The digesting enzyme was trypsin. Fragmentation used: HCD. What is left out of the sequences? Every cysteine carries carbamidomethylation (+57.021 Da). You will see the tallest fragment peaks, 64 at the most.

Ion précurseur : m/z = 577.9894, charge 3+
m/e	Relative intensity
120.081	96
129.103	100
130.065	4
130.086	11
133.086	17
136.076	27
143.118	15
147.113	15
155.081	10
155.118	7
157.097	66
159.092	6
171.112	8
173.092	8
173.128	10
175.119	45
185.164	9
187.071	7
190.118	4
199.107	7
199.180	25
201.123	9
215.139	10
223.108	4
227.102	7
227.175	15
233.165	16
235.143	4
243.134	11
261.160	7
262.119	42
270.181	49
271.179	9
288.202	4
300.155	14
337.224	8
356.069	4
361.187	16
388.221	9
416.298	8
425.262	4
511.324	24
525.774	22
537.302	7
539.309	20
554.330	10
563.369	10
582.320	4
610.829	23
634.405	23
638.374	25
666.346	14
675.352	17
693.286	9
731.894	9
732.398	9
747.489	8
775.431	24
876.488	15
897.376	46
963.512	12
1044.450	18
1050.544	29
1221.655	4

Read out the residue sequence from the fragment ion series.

The precursor sits at m/z 577.9894 with charge 3+, so the neutral mass is 1730.946 Da.

y series, C-terminal end first, starting from the mass of water plus a proton (19.018):
y1 175.119: +156.101 = R
y2 288.202: +113.083 = L/I
y3 425.262: +137.060 = H
y4 539.309: +114.047 = N
y5 638.374: +99.065 = V
y6 775.431: +137.057 = H
y7 876.488: +101.057 = T
y8 963.512: +87.024 = S
y9 1050.544: +87.032 = S
How far from the last y ion to MH+? 681.41 = a gap, left open

Beginning at a proton (1.007), read the b ions from the N-terminus:
b? 157.097: +156.090 = possibly R, or G + V
b? 270.181: +113.084 = L/I

Between the cleavages of b 270.181 and y 1050.544, by the precursor mass: 412.24 = a gap, left open

That gives {156.090}L{412.24}SSTHVNHLR; these steps do not settle the rest. Any L could be I.

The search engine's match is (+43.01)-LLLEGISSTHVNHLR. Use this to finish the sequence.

The gap of 156.090 is (+43.01)-L, calculated 156.090.
The gap of 412.24 is LEGI, calculated 412.232.
Calculated mass 1730.943 Da; observed 1730.946 Da.

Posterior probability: 0.99
Fragment matches:
a1: 129.103
int. GI-CO: 143.118
b1: 157.097
int. GI: 171.112
int. IS-CO: 173.128
y1: 175.119
int. EG: 187.071
int. LL-CO: 199.180
int. IS: 201.123
int. LE-CO: 215.139
int. LL: 227.175
int. LE: 243.134
b2: 270.181
y2-NH3: 271.179
y2: 288.202
int. LEG: 300.155
y6^2: 388.221
y3: 425.262
y9^2: 525.774
y4: 539.309
y10^2: 582.320
y11^2: 610.829
y5: 638.374
y12-H2O^2: 666.346
y12^2: 675.352
y13^2: 731.894
y13^2 13C: 732.398
y6: 775.431
y7: 876.488
y8: 963.512
y9: 1050.544